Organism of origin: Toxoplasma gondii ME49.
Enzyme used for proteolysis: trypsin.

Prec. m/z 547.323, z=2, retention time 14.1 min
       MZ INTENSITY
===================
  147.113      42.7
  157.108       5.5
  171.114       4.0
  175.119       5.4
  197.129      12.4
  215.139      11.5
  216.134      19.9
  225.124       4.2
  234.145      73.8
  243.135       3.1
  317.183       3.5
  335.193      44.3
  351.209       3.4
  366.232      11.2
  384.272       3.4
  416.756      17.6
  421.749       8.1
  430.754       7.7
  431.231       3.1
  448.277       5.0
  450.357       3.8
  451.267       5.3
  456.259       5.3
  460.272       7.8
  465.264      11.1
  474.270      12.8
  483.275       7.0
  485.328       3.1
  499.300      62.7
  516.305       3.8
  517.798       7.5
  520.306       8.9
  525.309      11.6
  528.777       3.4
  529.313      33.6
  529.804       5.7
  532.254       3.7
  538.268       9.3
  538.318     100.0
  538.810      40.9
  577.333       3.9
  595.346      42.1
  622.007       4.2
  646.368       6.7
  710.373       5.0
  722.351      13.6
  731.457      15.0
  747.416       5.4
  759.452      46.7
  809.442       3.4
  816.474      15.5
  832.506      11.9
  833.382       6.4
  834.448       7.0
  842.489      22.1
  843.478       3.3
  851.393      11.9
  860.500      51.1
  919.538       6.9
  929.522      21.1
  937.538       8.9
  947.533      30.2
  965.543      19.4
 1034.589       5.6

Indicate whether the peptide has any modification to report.
No.

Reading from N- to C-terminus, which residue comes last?
It is lysine (K).

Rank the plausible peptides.
  RKVDFLTSK (99%)

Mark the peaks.
y1 147.113; internal LT-H2O 197.129; internal LT 215.139; y2-H2O 216.134; y2 234.145; y3-H2O 317.183; y3 335.193; b3 384.272; b7-H2O²⁺ 421.749; b7²⁺ 430.754; y4 448.277; b8-H2O²⁺ 465.264; b8²⁺ 474.270; b4 499.300; precursor-H2O²⁺ 538.318; precursor-NH3²⁺ 538.810; y5-H2O 577.333; y5 595.346; b5 646.368; y6 710.373; a6 731.457; b6 759.452; y7 809.442; a7 832.506; b7-H2O 842.489; b7-NH3 843.478; b7 860.500; a8 919.538; b8-H2O 929.522; y8 937.538; b8 947.533

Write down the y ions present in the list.
y1, y2, y3, y4, y5, y6, y7 and y8.

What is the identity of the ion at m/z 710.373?
Ion: y6. m/z: 710.373. Corresponds to the last 6 residues (DFLTSK), charge 1+.